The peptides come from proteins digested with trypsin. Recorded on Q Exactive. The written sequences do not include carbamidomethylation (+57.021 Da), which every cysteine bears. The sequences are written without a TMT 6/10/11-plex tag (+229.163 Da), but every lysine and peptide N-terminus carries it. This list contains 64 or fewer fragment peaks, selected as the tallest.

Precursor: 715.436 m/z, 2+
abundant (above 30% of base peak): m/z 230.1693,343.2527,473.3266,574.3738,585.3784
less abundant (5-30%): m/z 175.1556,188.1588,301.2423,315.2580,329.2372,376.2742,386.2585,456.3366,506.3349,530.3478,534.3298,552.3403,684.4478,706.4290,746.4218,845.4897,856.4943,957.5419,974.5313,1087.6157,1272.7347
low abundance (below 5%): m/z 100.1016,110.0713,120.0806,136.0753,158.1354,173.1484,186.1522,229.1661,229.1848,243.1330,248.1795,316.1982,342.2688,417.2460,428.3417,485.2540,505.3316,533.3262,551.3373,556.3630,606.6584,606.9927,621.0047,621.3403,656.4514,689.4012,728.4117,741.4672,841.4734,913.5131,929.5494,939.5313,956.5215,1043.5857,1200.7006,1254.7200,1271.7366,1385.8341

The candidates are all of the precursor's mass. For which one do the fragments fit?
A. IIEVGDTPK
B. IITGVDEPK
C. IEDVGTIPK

IIEVGDTPK, choice A. Totals of matched b and y ions: 15 for A, 7 for B and 5 for C.

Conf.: confident
Interpreted peaks: 230.1693 cleaved tag; 343.2527 b1; 473.3266 y2; 574.3738 y3; 585.3784 b3; 856.4943 b6; 315.2580 a1; 456.3366 b2; 376.2742 y1; 746.4218 y5; 1087.6157 y8; 684.4478 b4; 845.4897 y6; 974.5313 y7; 957.5419 b7; 706.4290 parent-18^2+; 556.3630 y3-18; 741.4672 b5; 689.4012 y4; 428.3417 a2; 656.4514 a4; 956.5215 y7-18; 243.1330 IE internal; 929.5494 a7; 728.4117 y5-18; 939.5313 b7-18